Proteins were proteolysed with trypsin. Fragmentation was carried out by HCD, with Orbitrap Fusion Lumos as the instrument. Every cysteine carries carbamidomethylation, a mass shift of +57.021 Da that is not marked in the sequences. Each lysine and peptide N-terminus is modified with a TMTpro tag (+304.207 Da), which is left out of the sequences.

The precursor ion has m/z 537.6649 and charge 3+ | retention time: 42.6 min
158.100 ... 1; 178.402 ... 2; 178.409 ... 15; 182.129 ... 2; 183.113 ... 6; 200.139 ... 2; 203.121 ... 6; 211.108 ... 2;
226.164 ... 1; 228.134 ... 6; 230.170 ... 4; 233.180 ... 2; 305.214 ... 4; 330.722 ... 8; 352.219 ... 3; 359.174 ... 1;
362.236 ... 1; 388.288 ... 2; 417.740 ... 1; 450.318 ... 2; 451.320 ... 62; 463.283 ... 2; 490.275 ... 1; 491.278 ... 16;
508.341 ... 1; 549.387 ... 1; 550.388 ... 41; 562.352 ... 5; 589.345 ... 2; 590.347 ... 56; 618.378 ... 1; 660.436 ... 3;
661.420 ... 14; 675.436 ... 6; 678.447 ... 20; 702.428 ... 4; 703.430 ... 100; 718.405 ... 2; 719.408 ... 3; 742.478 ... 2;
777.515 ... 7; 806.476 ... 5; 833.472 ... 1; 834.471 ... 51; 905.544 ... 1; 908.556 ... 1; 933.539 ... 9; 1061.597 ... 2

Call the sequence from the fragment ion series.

Precursor m/z = 537.6649, charge = 3+, neutral mass = 1609.973 Da.

Beginning at water plus a proton (19.018), read the y ions from the C-terminus:
y1 451.320: +432.302 = K(+304.21)
y2 550.388: +99.068 = V
y3 678.447: +128.059 = Q
y4 777.515: +99.068 = V
y5 908.556: +131.041 = M
Delta mass, final y ion to intact peptide (MH+): 702.42 = an unresolved gap

Take a proton (1.007) as the start and read the b series from the N-terminus:
b1 362.236: +361.229 = G with the terminal +304.21
b2 491.278: +129.042 = E
b3 590.347: +99.069 = V
b4 703.430: +113.083 = L/I
b5 834.471: +131.041 = M
b6 933.539: +99.068 = V
b7 1061.597: +128.058 = Q
Between the last b ion and the whole peptide (MH+ - H2O): 531.37 = a gap that may be K(+304.21) + V (this step gives no order)

This spectrum was matched to GEVLMVQVK, which has a computed mass of 1609.972 Da. The masses do not tell L from I, so that choice is not read from the ladders.

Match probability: 0.99
Ion assignments:
int. VQ-CO: 200.139
y1²⁺: 226.164
int. VQ: 228.134
tag ion: 305.214
int. MVQ: 359.174
b1: 362.236
y1: 451.320
a2: 463.283
b2: 491.278
y2: 550.388
a3: 562.352
b3: 590.347
y3-H2O: 660.436
y3-NH3: 661.420
a4: 675.436
y3: 678.447
b4: 703.430
y4: 777.515
a5: 806.476
b5: 834.471
a6: 905.544
y5: 908.556
b6: 933.539
b7: 1061.597